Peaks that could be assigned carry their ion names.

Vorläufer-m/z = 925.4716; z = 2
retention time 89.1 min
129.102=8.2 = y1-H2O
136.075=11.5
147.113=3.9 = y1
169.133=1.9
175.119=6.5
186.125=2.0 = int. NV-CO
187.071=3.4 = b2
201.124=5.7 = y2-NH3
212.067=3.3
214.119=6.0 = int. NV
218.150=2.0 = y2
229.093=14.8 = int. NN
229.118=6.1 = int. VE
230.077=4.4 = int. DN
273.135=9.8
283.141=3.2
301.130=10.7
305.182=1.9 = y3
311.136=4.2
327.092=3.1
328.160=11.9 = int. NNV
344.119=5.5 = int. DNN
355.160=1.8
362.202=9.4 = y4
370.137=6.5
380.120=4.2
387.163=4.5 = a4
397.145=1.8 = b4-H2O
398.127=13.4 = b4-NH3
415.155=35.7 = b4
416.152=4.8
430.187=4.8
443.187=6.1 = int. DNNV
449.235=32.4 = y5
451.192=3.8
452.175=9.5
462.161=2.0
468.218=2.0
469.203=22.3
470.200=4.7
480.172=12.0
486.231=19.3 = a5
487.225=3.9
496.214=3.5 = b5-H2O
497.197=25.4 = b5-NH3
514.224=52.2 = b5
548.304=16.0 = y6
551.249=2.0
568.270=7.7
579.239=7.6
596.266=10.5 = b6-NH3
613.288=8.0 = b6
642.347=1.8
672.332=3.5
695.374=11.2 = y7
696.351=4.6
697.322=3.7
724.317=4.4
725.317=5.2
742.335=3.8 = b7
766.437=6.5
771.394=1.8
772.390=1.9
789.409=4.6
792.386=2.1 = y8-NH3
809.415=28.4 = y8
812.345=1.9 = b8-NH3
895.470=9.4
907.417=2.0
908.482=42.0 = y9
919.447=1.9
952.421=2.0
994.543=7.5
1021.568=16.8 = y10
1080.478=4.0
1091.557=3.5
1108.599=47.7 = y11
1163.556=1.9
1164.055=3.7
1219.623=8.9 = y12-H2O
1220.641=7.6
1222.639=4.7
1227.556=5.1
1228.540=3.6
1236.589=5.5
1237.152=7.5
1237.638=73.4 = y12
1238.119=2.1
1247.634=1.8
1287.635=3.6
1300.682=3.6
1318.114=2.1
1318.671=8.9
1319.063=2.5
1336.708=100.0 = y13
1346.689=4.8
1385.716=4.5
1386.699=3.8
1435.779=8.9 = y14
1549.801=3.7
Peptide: ADNNVVESIVNFVSGSAK
ID confidence: 0.99
Other candidates: none close
Theoretical neutral mass: 1848.9218 Da
Error: +3.7 ppm
Backbone bonds with an ion: 15 of 17
Protein match: Glucosidase II subunit alpha (A0A7M6URH4)
Taxon: Nasonia vitripennis
Observed mass: 1848.929 Da
Order not shown by the fragments: A1-D2
Another precursor seems to contribute: HYFFELDQFYYDIVEGHNAIVR, 3+, precursor 925.77. Ions: y1 175.119, b2 301.130, y8 895.470, b7 952.421, y9 994.543, b8 1080.478, y12 1385.716

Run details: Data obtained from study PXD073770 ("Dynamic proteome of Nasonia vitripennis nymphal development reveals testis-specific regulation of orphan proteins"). This one is from Nasonia vitripennis. Protease used: trypsin. The peptides were measured on Q Exactive HF.